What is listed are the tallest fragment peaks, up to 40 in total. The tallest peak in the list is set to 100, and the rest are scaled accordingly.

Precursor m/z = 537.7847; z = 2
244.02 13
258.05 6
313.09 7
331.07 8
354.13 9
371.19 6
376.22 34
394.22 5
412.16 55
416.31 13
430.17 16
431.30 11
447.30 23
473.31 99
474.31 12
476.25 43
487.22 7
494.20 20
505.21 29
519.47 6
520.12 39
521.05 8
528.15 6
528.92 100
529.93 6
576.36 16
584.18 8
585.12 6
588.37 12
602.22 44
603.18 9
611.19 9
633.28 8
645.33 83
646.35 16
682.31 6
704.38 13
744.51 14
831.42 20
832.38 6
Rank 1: DQSVGDPK[TMT6plex]
Confidence: 0.99
Chemical formula: C42[13C]4H76N11[15N]O17
Precursor error: -0.7 ppm
Explained intensity: 68%
Backbone bonds with an ion: 6 of 7
Measured neutral mass: 1073.555 Da
Fragment ions: y1 376.22, y2 473.31, y3 588.37, y4 645.33, y5 744.51, y6 831.42, y6++ 416.31, b2 244.02, b3 331.07, b4 430.17, b5 487.22, b6 602.22, b3-H2O 313.09, b4-H2O 412.16, b6-H2O 584.18, b7-NH3 682.31, parent-H2O++ 528.92, y2 13C 474.31, b6 13C 603.18, y4 13C 646.35, y6 13C 832.38

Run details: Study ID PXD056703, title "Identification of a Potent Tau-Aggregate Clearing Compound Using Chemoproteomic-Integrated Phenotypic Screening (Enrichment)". Source organism: Homo sapiens. The sample: strain: SH-SY5Y; material: cell lysate; extract: streptavidin enrichment of probe-labelled proteins. The proteins were cleaved with trypsin. Precursors were fragmented using CID; instrument: Orbitrap Fusion Lumos. The fragment scans are low resolution (about ±0.5 m/z).